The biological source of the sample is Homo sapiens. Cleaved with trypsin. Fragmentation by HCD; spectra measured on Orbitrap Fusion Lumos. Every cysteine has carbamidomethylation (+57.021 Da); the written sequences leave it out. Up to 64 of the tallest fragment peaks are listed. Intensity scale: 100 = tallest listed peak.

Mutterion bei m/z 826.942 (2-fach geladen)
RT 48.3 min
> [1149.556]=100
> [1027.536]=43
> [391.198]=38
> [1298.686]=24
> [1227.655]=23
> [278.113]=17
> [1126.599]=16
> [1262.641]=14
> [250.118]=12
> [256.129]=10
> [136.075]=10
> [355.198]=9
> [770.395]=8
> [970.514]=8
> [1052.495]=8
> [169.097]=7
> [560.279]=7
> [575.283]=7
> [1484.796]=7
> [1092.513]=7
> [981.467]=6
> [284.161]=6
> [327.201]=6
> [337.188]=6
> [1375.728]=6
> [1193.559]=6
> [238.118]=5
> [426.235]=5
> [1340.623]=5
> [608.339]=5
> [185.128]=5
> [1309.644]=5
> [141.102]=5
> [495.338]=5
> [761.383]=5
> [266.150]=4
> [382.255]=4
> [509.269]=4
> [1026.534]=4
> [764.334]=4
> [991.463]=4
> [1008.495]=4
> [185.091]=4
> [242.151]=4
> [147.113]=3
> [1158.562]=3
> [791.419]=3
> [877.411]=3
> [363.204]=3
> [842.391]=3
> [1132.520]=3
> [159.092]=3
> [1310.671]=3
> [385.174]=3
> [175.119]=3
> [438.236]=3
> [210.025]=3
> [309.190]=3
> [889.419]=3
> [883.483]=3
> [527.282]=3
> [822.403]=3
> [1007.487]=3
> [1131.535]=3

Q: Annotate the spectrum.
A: 382.255 y3, 495.338 y4, 970.514 y8, 1027.536 y9, 1126.599 y10, 1227.655 y11, 1298.686 y12, 1484.796 y14, 791.419 y15++, 169.097 b2, 256.129 b3, 355.198 b4, 426.235 b5, 527.282 b6, 770.395 b9, 883.483 b10, 1158.562 b12, 238.118 b3-H2O, 337.188 b4-H2O, 509.269 b6-H2O, 608.339 b7-H2O, 141.102 a2, 327.201 a4, 266.150 internal PSV-H2O, 284.161 internal PSV

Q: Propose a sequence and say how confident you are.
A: {"APSVATVGSICDLNLK(+8.01)": "99%"}

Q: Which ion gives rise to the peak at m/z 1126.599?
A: The ion y10 gives the peak at m/z 1126.599; it corresponds to the last 10 residues (VGSICDLNLK), charge 1+.

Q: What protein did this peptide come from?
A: Filamin-B (FLNB, O75369), residues 2105 to 2120.